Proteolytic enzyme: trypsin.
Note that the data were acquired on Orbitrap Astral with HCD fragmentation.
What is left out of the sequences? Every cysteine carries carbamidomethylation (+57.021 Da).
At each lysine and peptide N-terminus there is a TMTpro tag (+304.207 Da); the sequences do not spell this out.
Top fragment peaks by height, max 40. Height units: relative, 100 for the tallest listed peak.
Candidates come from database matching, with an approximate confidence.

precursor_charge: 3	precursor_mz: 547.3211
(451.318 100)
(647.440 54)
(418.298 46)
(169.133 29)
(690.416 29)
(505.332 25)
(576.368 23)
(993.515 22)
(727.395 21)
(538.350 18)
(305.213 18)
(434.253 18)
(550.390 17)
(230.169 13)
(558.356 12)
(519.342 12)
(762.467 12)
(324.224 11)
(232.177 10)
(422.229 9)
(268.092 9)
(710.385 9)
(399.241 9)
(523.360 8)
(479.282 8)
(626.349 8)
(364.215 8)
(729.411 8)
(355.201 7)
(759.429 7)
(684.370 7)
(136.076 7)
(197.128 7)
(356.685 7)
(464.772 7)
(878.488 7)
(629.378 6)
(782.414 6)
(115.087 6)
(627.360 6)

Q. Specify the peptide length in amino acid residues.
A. Length: 10 residues.

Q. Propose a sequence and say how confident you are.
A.
1. ISANSTDPVK, probability 99%

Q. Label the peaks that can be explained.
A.
y1: 451.32
y2: 550.39
y3: 647.44
y3 2+: 324.22
y4: 762.47
b1: 418.30
b2: 505.33
b3: 576.37
b4: 690.42
b6: 878.49
b7: 993.52
b3-H2O: 558.36
b5-H2O: 759.43
internal PV-CO: 169.13
internal PV: 197.13
whole tag: 305.21